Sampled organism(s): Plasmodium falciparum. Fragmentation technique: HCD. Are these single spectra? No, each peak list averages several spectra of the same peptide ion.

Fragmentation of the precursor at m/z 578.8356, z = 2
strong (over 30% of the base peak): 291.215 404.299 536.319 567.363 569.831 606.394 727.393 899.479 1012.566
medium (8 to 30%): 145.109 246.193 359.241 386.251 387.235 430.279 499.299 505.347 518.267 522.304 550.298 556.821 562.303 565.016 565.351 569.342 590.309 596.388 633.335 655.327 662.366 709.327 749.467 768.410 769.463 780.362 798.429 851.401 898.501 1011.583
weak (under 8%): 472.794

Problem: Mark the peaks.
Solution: 291.215 is y1 | 404.299 is y2 | 567.363 is y3 | 727.393 is y4 | 798.429 is y5 | 899.479 is y6 | 359.241 is b2 | 430.279 is b3 | 590.309 is b4 | 569.831 is precursor-H2O++ | 145.109 is cleaved tag

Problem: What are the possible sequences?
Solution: (+144.10)-LTAC(+57.02)YLK(+144.10) [99%]

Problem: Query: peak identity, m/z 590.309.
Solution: That's b4 at m/z 590.309, in other words the first 4 residues (LTAC), charge 1+.

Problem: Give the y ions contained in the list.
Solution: y1, y2, y3, y4, y5 and y6.